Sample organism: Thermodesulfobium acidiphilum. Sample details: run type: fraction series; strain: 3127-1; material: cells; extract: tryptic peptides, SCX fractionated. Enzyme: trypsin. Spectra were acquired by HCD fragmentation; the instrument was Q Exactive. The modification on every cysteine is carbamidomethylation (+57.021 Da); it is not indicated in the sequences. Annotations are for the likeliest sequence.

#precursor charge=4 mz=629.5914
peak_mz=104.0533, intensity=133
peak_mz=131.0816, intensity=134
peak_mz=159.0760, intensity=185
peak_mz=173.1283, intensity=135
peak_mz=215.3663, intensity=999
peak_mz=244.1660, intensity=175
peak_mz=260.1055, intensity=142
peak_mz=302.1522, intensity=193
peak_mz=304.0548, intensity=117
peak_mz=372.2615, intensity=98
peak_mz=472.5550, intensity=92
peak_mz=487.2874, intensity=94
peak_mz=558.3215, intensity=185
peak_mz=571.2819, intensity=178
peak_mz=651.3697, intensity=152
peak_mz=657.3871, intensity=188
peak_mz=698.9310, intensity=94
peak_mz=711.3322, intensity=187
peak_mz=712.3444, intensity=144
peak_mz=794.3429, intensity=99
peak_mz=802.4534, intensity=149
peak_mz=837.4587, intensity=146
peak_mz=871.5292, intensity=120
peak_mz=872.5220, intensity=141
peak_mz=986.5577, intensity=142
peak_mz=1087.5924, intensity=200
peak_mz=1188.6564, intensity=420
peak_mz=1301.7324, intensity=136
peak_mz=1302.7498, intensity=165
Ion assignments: imm. M at 104.0533; a(2)+ at 131.0816; b(2)+ at 159.0760; y(2)+ at 244.1660; internal AGM at 260.1055; internal GMI at 302.1522; y(3)+ at 372.2615; y(4)+ at 487.2874; y(5)+ at 558.3215; b(6)+ at 571.2819; y(12)++ at 651.3697; y(6)+ at 657.3871; b(8)-H2O+ at 711.3322; y(16)++ at 837.4587; y(8)+ at 871.5292; y(9)+ at 986.5577; y(10)+ at 1087.5924; y(11)+ at 1188.6564; y(12)+ at 1301.7324
Peptide call: SAVQNAASIAGMILTTN[+0.9840]TLVADKPK (confidence 0.98)
Elemental formula: C108H187N29O37S; Monoisotopic mass: 2514.3363 Da; Explained intensity: 60%; Bonds covered: 13 of 24; Source protein: Chaperonin GroEL (groEL, A0A2R4VY94); Location: 500-524; Protein's organism: Thermodesulfobium acidiphilum; Order not shown by the fragments: S1-A2, V3-A6, A7-I9, A10-I13, T18-L19, P24-K25